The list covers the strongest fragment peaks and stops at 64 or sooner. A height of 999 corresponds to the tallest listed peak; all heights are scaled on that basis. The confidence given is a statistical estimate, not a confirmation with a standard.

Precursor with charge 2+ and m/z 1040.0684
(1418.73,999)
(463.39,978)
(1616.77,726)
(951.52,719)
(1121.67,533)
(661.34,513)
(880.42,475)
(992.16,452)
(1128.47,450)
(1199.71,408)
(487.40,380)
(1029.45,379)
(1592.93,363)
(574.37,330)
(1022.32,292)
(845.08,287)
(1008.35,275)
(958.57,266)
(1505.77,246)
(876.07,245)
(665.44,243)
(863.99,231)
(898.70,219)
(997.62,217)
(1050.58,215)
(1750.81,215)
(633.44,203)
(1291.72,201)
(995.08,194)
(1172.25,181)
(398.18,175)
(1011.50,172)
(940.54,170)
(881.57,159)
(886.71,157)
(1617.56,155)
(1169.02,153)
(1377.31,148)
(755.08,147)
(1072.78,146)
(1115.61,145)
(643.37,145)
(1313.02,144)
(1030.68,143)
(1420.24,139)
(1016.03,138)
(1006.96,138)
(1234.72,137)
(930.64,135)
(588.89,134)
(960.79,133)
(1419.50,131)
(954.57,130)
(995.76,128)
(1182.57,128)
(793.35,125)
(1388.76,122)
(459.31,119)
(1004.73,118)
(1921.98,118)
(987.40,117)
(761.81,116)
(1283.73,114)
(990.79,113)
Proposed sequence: [TMT6plex]-VSASSPSLAVASQSDSK[TMT6plex]
Certainty: near certain, 99%
Modified residues: a TMT 6/10/11-plex tag on the N-terminus and a TMT 6/10/11-plex tag on K17; Molecular formula: C82[13C]8H153N21[15N]2O32; Matched intensity: 63%; Bond coverage: 12 of 16; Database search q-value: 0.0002; Neutral mass: 2078.122 Da; Residues the ladder does not order: S2-A3, P6-S7, S14-D15, S16-K17
Peak assignments: 398.18 b2-H2O, 459.31 a3, 463.39 y2, 487.40 b3, 574.37 b4, 633.44 a5, 643.37 b5-H2O, 661.34 b5, 665.44 y4, 793.35 y5, 876.07 y16^2, 880.42 y6, 881.57 y6 M+1, 940.54 b8-H2O, 951.52 y7, 958.57 b8, 1011.50 b9-H2O, 1029.45 b9, 1050.58 y8, 1121.67 y9, 1128.47 b10, 1199.71 b11, 1234.72 y10, 1418.73 y12, 1505.77 y13, 1592.93 y14, 1616.77 b15, 1750.81 y16

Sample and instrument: The biological source of the sample is Homo sapiens. The sample: fraction: 2. Proteins were proteolysed with trypsin. Spectra were recorded on Orbitrap Fusion Lumos using CID fragmentation. Expect fragment mass errors of up to 0.5 m/z.